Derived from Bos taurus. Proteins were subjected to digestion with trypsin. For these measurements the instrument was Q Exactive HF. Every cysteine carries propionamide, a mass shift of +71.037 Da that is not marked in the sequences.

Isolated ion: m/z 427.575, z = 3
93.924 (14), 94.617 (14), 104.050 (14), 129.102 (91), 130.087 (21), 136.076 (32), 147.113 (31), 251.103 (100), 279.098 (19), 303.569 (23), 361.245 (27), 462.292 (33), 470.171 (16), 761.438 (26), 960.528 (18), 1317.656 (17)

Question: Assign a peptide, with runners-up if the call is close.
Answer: DYLKDALTTLK
Posterior probability: 0.99

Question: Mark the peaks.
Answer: 147.113 [y1 +K], 361.245 [y3 +TL], 462.292 [y4 +T], 761.438 [y7 +DAL], 279.098 [b2 +DY], 129.102 [y1-H2O], 130.087 [y1-NH3], 251.103 [a2], 136.076 [immonium Y]

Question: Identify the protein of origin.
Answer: Leucine-rich PPR motif-containing protein, mitochondrial (LRPPRC, A0AAA9SR44), residues 1128 to 1138.

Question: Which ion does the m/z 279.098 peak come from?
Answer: m/z 279.098 is identified as b2, representing the first 2 residues (DY), charge 1+.